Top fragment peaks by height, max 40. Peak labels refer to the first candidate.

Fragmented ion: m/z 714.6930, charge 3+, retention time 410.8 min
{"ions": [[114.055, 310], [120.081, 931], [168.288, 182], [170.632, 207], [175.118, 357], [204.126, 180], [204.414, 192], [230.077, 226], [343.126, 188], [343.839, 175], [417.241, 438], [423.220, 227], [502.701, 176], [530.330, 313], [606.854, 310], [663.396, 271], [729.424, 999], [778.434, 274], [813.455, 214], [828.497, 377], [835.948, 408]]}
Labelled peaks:
114.06  b1
175.12  y1
230.08  int ND
343.13  b3
417.24  y3
530.33  y4
606.85  y10^2+
663.40  y11^2+
729.42  y6
778.43  y13^2+
828.50  y7
835.95  y14^2+
Likeliest peptide: [Acetyl]-ANDEDTELRDLVAQILER
Confidence in the match: 99%
Elemental formula: C89H148N26O35
Monoisotopic mass: 2141.0600 Da
Share of listed intensity explained: 64%
Backbone bonds with an ion: 11 of 17
Protein match: FGFR1 oncogene partner (FOP) N-terminal dimerisation domain-containing protein (TRIADDRAFT_56432, B3RY43)
Measured neutral mass: 2141.057 Da

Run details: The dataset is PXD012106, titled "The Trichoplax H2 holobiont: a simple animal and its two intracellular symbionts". This sample is of Trichoplax sp. H2 origin. Conditions of this sample: material: whole animals. Peptides were produced with trypsin as the protease. The instrument was Q Exactive, and the fragmentation method was HCD.